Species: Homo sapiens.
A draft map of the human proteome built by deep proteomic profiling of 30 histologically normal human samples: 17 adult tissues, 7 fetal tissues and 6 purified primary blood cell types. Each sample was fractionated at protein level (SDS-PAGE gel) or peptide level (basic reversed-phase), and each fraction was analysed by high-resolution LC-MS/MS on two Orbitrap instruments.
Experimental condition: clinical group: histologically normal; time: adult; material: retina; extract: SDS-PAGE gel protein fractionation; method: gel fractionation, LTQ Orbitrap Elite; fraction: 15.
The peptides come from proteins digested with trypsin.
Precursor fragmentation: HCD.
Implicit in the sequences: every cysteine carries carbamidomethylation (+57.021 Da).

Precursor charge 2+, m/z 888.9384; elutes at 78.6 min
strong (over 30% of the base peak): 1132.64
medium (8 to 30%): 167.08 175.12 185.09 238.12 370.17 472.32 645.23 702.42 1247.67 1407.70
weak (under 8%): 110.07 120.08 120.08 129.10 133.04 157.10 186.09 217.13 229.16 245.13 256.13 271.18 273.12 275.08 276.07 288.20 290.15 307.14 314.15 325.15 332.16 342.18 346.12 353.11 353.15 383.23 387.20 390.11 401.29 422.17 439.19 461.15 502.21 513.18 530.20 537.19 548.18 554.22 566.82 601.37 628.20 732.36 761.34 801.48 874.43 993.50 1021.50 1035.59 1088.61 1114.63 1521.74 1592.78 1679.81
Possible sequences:
#1 PSANCDPFSVTEALIR, 99%
Mods: only the fixed ones; Calculated mass: 1775.8512 Da; Intensity explained: 88%; Cleavages seen: 14 of 15; Protein: Glutamine synthetase (GLUL, P15104); Observed mass: 1775.862 Da; Residues the ladder does not order: F8-S9
Ions assigned: 120.08: F immonium; 133.04: C(cam) immonium; 157.10: a2; 167.08: b2-H2O; 175.12: y1; 185.09: b2; 186.09: internal-AN; 217.13: internal-PF-CO; 238.12: b3-H2O; 245.13: internal-PF; 256.13: b3; 271.18: y2-NH3; 273.12: internal-SAN; 275.08: internal-NC; 276.07: internal-CD; 288.20: y2; 314.15: internal-PFS-H2O; 332.16: internal-PFS; 342.18: a4; 346.12: internal-ANC; 353.15: b4-NH3; 370.17: b4; 390.11: internal-NCD; 401.29: y3; 461.15: internal-ANCD; 472.32: y4; 502.21: a5; 513.18: b5-NH3; 530.20: b5; 566.82: y10^2; 601.37: y5; 628.20: b6-NH3; 645.23: b6; 702.42: y6; 801.48: y7; 1035.59: y9; 1114.63: y10-H2O; 1132.64: y10; 1247.67: y11; 1407.70: y12; 1521.74: y13; 1592.78: y14; 1679.81: y15